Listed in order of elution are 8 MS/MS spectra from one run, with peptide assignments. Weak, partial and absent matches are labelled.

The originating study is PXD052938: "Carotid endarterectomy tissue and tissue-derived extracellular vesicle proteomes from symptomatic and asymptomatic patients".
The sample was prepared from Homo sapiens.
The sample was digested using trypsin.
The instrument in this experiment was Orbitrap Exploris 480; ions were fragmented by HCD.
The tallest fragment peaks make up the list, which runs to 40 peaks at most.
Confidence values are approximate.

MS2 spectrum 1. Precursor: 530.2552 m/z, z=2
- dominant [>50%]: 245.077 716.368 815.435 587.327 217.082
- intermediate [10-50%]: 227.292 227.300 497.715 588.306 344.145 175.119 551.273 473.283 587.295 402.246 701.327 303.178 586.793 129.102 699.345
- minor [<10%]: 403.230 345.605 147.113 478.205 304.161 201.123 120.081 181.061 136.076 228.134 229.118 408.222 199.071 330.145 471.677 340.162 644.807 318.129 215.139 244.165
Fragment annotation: 175.12 (y1 +R); 303.18 (y2 +Q); 402.25 (y3 +V); 473.28 (y4 +A); 588.31 (y5 +N[+0.9840]); 716.37 (y6 +Q); 815.44 (y7 +V); 408.22 (y7^2+); 245.08 (b2 +DE); 344.15 (b3 +V); 699.35 (y6-17); 217.08 (a2); 201.12 (internal EV-28); 228.13 (internal VQ); 229.12 (internal EV)
Best candidate: DEVQN[+0.9840]AVQR [60%]; alternatively DEVQ[+0.9840]NAVQR [35%]
These differ only in where the modification sits.
From protein: Collagen alpha-3(VI) chain (COL6A3, P12111)
Organism: Homo sapiens

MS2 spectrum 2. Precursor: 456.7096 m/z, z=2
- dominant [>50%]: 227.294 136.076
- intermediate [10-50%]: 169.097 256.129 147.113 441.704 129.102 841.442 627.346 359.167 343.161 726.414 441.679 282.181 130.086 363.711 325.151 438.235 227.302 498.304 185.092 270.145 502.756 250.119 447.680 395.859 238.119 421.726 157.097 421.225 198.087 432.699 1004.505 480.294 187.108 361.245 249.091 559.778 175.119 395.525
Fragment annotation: nothing assigned
Best candidate: not identified

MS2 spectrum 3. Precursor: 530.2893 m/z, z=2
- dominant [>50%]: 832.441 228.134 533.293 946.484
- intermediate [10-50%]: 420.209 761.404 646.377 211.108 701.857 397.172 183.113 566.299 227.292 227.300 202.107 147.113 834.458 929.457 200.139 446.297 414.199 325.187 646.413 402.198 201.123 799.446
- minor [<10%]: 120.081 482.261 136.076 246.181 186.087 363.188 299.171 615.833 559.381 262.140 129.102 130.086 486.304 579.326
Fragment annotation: 147.11 (y1 +K); 262.14 (y2 +D); 363.19 (y3 +T); 420.21 (y4 +G); 533.29 (y5 +L); 646.38 (y6 +I); 761.40 (y7 +D); 832.44 (y8 +A); 946.48 (y9 +N); 228.13 (b2 +LN); 299.17 (b3 +A); 414.20 (b4 +D); 129.10 (y1-18); 130.09 (y1-17); 402.20 (y4-18); 929.46 (y9-17); 211.11 (b2-17); 397.17 (b4-17); 200.14 (a2); 186.09 (internal NA)
Best candidate: LNADILGTDK [99%]
Elemental formula: C45H78N12O17
Precursor mass error: +3.1 ppm
From protein: Apolipoprotein B-100 (APOB, P04114)
Organism: Homo sapiens
Termini: one end was not made by the enzyme

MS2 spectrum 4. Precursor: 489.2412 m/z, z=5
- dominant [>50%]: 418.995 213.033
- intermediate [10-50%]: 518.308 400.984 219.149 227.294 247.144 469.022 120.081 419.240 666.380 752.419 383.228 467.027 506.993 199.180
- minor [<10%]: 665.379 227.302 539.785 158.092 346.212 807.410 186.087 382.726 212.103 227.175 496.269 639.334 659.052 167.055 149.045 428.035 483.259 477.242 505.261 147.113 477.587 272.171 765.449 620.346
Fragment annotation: 147.11 (y1 +K); 807.41 (y7); 496.27 (y9^2+ +AL); 539.79 (y10^2+ +S); 186.09 (b2 +NA); 158.09 (a2)
Best candidate: NAVAHVDDM[+15.9949]PNALSALSDLHAHK [50%]; alternatively NAVAHVDDMP[+15.9949]NALSALSDLHAHK [5%]
These differ only in where the modification sits.

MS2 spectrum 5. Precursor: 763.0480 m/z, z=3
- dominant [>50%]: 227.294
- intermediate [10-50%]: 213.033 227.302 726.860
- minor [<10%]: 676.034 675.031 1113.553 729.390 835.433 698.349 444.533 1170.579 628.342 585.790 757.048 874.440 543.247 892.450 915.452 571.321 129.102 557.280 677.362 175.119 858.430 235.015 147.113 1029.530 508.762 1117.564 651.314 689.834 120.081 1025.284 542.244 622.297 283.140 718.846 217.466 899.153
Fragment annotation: 175.12 (y1 +R); 571.32 (y5); 628.34 (y6 +G); 729.39 (y7 +T); 858.43 (y8 +E); 915.45 (y9 +G); 1113.55 (y11 +PT); 557.28 (y11^2+); 1170.58 (y12 +G); 585.79 (y12^2+); 698.35 (y14^2+ +PQ); 726.86 (y15^2+ +G); 835.43 (b10); 892.45 (b11 +G); 1117.56 (b13 +PQ); 689.83 (y14-17^2+); 874.44 (b11-18); 757.05 (p-18^3+); 283.14 (internal GPQ)
Best candidate: TGPP[+15.9949]GPGGVVGPQGPTGETGPIGER [20%]; alternatively TGPPGP[+15.9949]GGVVGPQGPTGETGPIGER [20%]
These differ only in where the modification sits.

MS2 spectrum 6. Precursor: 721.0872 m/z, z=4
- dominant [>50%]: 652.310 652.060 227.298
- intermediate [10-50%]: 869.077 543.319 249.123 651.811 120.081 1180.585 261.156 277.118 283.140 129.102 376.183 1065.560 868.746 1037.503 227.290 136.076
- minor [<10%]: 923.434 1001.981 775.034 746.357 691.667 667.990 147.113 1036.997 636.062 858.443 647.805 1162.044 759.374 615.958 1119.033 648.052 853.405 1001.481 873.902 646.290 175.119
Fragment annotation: 175.12 (y1 +R); 873.90 (y14^2+); 923.43 (y15^2+ +V); 615.96 (y15^3+); 1001.48 (y17^2+ +GV); 667.99 (y17^3+); 1037.00 (y18^2+ +A); 691.67 (y18^3+); 1162.04 (y20^2+ +SY); 775.03 (y20^3+); 869.08 (y23^3+ +PGQ); 652.06 (y23^4+); 277.12 (b2 +FE); 646.29 (b6); 249.12 (a2); 283.14 (internal PGQ); 120.08 (Imm-F); 136.08 (Imm-Y); 652.31 (y23^4+ isotope); 1001.98 (y17^2+ isotope); 1037.50 (y18^2+ isotope)
Best candidate: FEPGQSYAGVVQ[+0.9840]YSHSQM[+15.9949]QEHVSLR [25%]; alternatively FEPGQSYAGVVQYSHSQM[+15.9949]Q[+0.9840]EHVSLR [25%]; alternatively FEPGQSYAGVVQYSHSQ[+0.9840]M[+15.9949]QEHVSLR [20%]
These differ only in where the modification sits.

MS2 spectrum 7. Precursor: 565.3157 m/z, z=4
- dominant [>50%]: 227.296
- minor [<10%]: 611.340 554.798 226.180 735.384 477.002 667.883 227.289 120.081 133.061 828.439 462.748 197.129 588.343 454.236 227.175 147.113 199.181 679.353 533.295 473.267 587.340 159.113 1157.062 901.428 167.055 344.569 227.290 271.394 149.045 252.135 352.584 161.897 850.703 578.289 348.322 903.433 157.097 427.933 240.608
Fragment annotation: 133.06 (y1 +N); 462.75 (y8^2+); 157.10 (b2 +GV); 473.27 (b9^2+); 554.80 (b10^2+ +Y); 611.34 (b11^2+ +L); 667.88 (b12^2+ +L); 454.24 (y8-17^2+)
Best candidate: GVALHRPDVYLLPPAREQLN [90%]
Elemental formula: C102H164N30O28
Precursor mass error: +0.2 ppm
Termini: one end was not made by the enzyme

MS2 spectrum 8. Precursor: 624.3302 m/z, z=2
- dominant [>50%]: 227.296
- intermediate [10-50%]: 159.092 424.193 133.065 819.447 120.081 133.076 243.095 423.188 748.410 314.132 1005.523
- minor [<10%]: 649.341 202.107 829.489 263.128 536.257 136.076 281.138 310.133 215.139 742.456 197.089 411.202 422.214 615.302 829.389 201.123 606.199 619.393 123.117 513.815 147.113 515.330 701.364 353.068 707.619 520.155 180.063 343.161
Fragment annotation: 422.21 (y3 +GW[+3.9949]R); 536.26 (y4 +N); 649.34 (y5 +L); 748.41 (y6 +V); 819.45 (y7 +A); 1005.52 (y8 +W); 411.20 (b3-18); 215.14 (a2); 159.09 (Imm-W)
Best candidate: ELWAVLNGW[+3.9949]R [85%]
Elemental formula: C58H86N16O15
Precursor mass error: -0.0 ppm
From protein: Sorcin (SRI, P30626)
Organism: Homo sapiens